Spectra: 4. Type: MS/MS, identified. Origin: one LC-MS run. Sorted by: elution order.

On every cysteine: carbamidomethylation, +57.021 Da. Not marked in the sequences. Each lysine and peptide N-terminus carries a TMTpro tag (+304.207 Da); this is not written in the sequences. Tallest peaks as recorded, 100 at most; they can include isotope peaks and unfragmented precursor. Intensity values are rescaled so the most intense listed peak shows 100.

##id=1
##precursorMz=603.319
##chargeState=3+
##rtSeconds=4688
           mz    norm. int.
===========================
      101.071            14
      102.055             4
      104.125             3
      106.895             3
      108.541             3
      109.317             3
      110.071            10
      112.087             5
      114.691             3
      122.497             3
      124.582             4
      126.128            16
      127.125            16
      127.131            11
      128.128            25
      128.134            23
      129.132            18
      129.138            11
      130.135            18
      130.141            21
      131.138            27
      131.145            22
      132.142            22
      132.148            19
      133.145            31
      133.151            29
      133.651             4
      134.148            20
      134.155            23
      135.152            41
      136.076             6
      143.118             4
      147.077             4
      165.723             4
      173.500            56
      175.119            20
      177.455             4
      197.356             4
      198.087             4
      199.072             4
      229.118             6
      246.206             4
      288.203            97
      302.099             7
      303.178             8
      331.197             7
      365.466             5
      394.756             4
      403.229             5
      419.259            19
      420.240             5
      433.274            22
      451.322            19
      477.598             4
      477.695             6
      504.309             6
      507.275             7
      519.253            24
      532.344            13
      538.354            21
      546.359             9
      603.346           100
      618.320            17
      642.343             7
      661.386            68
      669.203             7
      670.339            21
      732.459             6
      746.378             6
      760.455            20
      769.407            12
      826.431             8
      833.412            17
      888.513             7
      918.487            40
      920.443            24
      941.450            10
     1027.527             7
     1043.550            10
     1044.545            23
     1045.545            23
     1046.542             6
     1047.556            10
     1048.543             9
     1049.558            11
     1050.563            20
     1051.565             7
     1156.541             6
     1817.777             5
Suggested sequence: QLDVQSSQVSEAGR
Probability correct: 0.99
Elemental formula: C68[13C]7H127N21[15N]2O28
From protein: Zinc finger CCCH domain-containing protein 14 (Zc3h14, Q8BJ05)
Order not shown by the fragments: S10-E11, A12-G13
What each peak is:
- 101.071: imm. Q
- 102.055: imm. E
- 112.087: imm. R-NH3
- 126.128: reporter
- 127.125: reporter
- 127.131: reporter
- 128.128: reporter
- 128.134: reporter
- 129.132: reporter
- 129.138: reporter
- 130.135: reporter
- 130.141: reporter
- 131.138: reporter
- 131.145: reporter
- 132.142: reporter
- 132.148: reporter
- 133.145: reporter
- 133.151: reporter
- 134.148: reporter
- 134.155: reporter
- 135.152: reporter
- 175.119: y1
- 303.178: y3
- 433.274: b1
- 519.253: y5
- 546.359: b2
- 618.320: y6
- 661.386: b3
- 732.459: a4
- 746.378: y7
- 760.455: b4
- 833.412: y8
- 888.513: b5
- 920.443: y9
- 1045.545: b7-NH3
- 1046.542: b7-NH3 M+1

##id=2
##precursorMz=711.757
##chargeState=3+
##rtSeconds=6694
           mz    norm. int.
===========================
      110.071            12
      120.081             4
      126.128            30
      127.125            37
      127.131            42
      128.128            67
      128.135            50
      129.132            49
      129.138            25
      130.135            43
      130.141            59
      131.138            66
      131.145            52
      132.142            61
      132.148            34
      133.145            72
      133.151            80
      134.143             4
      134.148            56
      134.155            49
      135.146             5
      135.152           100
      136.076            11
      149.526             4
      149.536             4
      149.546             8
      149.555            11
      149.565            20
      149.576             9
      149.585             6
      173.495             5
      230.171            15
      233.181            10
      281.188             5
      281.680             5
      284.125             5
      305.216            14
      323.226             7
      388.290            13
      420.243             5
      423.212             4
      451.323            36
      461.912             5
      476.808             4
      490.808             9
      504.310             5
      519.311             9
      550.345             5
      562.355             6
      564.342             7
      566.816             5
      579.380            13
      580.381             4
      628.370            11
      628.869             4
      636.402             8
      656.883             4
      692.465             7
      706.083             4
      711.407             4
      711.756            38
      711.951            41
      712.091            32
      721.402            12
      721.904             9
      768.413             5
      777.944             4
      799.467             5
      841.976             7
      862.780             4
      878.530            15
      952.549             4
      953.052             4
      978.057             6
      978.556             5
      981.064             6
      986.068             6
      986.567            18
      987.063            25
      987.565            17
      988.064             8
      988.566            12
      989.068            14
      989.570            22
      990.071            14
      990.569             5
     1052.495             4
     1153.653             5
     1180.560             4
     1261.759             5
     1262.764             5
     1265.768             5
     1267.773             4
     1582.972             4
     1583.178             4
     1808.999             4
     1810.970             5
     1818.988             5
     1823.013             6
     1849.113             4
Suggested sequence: KNEFQGELQK
Probability correct: 0.99
Elemental formula: C77[13C]21H160N18[15N]6O27
From protein: Golgi membrane protein 1 (Golm1, Q91XA2)
Order not shown by the fragments: K1-E3
What each peak is:
- 120.081: imm. F
- 126.128: reporter
- 127.125: reporter
- 127.131: reporter
- 128.128: reporter
- 128.135: reporter
- 129.132: reporter
- 129.138: reporter
- 130.135: reporter
- 130.141: reporter
- 131.138: reporter
- 131.145: reporter
- 132.142: reporter
- 132.148: reporter
- 133.145: reporter
- 133.151: reporter
- 134.143: reporter
- 134.148: reporter
- 134.155: reporter
- 135.146: reporter
- 135.152: reporter
- 281.680: y2-NH3++
- 305.216: tag ion
- 451.323: y1
- 490.808: b3++
- 562.355: y2-NH3
- 564.342: b4++
- 579.380: y2
- 580.381: y2 M+1
- 628.370: b5++
- 628.869: b5++ M+1
- 656.883: b6++
- 692.465: y3
- 706.083: parent-NH3+++
- 711.756: parent+++
- 712.091: parent+++ M+1
- 721.402: b7++
- 721.904: b7++ M+1
- 777.944: b8++
- 841.976: b9++
- 878.530: y5
- 989.570: y6-NH3
- 990.569: y6-NH3 M+1
- 1153.653: y7

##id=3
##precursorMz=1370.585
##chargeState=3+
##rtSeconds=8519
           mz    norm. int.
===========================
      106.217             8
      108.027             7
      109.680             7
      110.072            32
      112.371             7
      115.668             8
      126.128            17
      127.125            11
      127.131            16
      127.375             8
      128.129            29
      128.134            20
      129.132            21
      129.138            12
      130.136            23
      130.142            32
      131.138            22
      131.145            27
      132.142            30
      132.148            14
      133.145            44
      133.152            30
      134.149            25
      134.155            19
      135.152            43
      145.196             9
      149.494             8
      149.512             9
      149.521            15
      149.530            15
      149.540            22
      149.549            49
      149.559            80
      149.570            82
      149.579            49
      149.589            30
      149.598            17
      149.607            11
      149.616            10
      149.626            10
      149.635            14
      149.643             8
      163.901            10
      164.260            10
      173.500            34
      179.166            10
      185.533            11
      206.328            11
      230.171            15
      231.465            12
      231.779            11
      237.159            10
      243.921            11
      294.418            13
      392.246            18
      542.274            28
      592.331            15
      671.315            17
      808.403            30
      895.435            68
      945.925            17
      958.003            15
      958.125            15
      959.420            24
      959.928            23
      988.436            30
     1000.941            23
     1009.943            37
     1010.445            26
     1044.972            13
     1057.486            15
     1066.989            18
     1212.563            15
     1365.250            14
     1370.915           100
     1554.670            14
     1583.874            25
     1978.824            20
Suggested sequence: SEASESPCLECPEHTLPSTEGATSCQCEEGYFR
Probability correct: 0.90
Elemental formula: C162[13C]7H258N44[15N]2O65S4
From protein: Ephrin type-A receptor 2 (Epha2, Q03145)
Order not shown by the fragments: E2-A3, S4-E5, P7-C11, P12-H14, L16-E28, G30-R33
What each peak is:
- 110.072: imm. H
- 126.128: reporter
- 127.125: reporter
- 127.131: reporter
- 128.129: reporter
- 128.134: reporter
- 129.132: reporter
- 129.138: reporter
- 130.136: reporter
- 130.142: reporter
- 131.138: reporter
- 131.145: reporter
- 132.142: reporter
- 132.148: reporter
- 133.145: reporter
- 133.152: reporter
- 134.149: reporter
- 134.155: reporter
- 135.152: reporter
- 392.246: b1
- 542.274: y4
- 592.331: b3
- 671.315: y5
- 808.403: b5
- 895.435: b6
- 959.420: b14++
- 959.928: b14++ M+1
- 1000.941: b15-H2O++
- 1009.943: b15++
- 1010.445: b15++ M+1
- 1057.486: b16-H2O++
- 1554.670: b11

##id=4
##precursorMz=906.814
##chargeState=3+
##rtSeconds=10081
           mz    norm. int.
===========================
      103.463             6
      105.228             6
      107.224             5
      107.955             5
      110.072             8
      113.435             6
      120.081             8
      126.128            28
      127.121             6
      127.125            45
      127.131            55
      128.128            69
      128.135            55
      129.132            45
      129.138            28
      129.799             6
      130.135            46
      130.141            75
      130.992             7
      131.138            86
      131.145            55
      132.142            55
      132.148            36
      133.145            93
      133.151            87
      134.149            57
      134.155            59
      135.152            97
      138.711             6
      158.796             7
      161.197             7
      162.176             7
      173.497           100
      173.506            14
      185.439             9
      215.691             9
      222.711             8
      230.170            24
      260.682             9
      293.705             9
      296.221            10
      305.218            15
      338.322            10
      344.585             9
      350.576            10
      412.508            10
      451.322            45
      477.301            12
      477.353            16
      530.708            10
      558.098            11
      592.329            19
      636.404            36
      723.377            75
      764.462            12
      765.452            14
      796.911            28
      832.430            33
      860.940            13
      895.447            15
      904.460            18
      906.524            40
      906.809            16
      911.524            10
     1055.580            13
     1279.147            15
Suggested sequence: KSEDDFDFAGSFQGQK
Probability correct: 0.99
Elemental formula: C103[13C]21H187N23[15N]6O38
From protein: CCAAT/enhancer-binding protein zeta (Cebpz, P53569)
Order not shown by the fragments: K1-E3, F6-D7, G14-Q15
What each peak is:
- 120.081: imm. F
- 126.128: reporter
- 127.121: reporter
- 127.125: reporter
- 127.131: reporter
- 128.128: reporter
- 128.135: reporter
- 129.132: reporter
- 129.138: reporter
- 130.135: reporter
- 130.141: reporter
- 131.138: reporter
- 131.145: reporter
- 132.142: reporter
- 132.148: reporter
- 133.145: reporter
- 133.151: reporter
- 134.149: reporter
- 134.155: reporter
- 135.152: reporter
- 305.218: tag ion
- 451.322: y1
- 477.301: b3++
- 592.329: b5++
- 636.404: y3
- 723.377: b7++
- 764.462: y4
- 796.911: b8++
- 832.430: b9++
- 860.940: b10++
- 895.447: b11-H2O++
- 904.460: b11++
- 906.809: parent+++
- 911.524: y5
- 1055.580: y7

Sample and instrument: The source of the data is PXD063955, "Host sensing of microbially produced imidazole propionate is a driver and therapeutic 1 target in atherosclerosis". This sample is of Mus musculus origin. Digestion of the proteins employed trypsin. Instrument: Orbitrap Fusion, HCD.